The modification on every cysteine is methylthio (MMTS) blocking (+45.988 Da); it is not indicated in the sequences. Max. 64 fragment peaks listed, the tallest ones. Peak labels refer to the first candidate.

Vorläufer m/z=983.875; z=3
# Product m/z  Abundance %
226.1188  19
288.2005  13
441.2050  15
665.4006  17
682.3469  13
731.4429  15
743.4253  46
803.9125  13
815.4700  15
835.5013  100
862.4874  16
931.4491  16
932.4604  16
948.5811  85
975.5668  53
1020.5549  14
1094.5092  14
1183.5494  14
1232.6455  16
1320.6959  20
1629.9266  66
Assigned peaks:
- y2, 288.2005
- y5, 665.4006
- y7, 835.5013
- y8, 948.5811
- y14, 1629.9266
- y14++, 815.4700
- b8, 931.4491
- b9, 1094.5092
- b11, 1320.6959
- internal-PQ, 226.1188
- internal-PQTN, 441.2050
- internal-PQTNQL, 682.3469
- b8 M+1, 932.4604
Proposed sequence: (ac)-SSEPFKNVYLLPQTNQLLGLYTIIR
Confidence: 90%
Modified residues: acetylation on the N-terminus | Elemental formula: C137H217N33O39 | Theoretical neutral mass: 2948.6011 Da | Intensity explained: 69% | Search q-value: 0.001 | From protein: Uracil phosphoribosyltransferase (FUR1, P18562) | Location: 2-26 | Precursor neutral mass: 2948.603 Da | Residues whose order the peaks leave open: S1-V8, P12-L17, G19-L20, Y21-I23, I24-R25

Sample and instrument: The origin of the sample is Saccharomyces cerevisiae. Peptides were generated by digestion with trypsin. Spectra from Q Exactive.